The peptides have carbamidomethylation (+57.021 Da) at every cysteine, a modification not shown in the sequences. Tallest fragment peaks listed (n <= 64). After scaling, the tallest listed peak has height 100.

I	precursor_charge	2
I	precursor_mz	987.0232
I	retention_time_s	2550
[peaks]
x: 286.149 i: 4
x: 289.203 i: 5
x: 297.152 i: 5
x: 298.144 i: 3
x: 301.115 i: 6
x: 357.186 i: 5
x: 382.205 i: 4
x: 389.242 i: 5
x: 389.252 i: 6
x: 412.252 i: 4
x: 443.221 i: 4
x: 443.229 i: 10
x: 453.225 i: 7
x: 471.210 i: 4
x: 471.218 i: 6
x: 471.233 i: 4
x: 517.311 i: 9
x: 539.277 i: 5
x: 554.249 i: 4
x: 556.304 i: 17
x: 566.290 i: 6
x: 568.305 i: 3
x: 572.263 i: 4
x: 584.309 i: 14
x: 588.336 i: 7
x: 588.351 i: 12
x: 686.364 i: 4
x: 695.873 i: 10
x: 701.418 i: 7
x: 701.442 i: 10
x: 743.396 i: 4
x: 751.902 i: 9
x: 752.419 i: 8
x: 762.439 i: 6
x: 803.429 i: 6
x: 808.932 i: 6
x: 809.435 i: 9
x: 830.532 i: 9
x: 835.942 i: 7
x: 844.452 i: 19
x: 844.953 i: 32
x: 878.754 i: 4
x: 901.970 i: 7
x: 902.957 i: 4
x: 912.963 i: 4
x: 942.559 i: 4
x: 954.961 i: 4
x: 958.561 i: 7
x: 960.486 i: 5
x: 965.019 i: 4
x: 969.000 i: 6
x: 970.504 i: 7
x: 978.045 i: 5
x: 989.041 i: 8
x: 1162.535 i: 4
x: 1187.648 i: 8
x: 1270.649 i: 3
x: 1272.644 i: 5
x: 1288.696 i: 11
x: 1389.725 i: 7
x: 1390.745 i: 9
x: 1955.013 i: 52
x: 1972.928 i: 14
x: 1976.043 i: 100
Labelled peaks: 389.25 y3; 517.31 y4; 588.35 y5; 701.44 y6; 958.56 y8; 1187.65 y10; 1288.70 y11; 1389.73 y12; 751.90 y13^2; 808.93 y15^2; 844.45 y16^2; 901.97 y17^2; 471.22 b6; 584.31 b7; 686.36 y12-18^2; 743.40 y13-17^2; 835.94 y16-17^2; 566.29 b7-18; 443.23 a6; 301.12 int GDAG; 809.44 y15^2 isotope; 844.95 y16^2 isotope
Top candidate: LGDAGGITTNDEKLAQTIR (confident)
Modified residues: none
Explained intensity: 35%
Bond coverage: 12 of 18
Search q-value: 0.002
Protein match: DegT/DnrJ/EryC1/StrS family aminotransferase (D1632_03530, A0A3M7LEC1)
Protein's organism: Chryseobacterium nematophagum
Termini: one end was not made by the enzyme
Residues the ladder does not order: L1-G2, N10-D11, E12-K13, T17-R19

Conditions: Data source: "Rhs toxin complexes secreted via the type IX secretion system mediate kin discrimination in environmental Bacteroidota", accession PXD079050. Organism of origin: Chryseobacterium nematophagum. Protein digestion was performed with trypsin. Which instrument? timsTOF HT.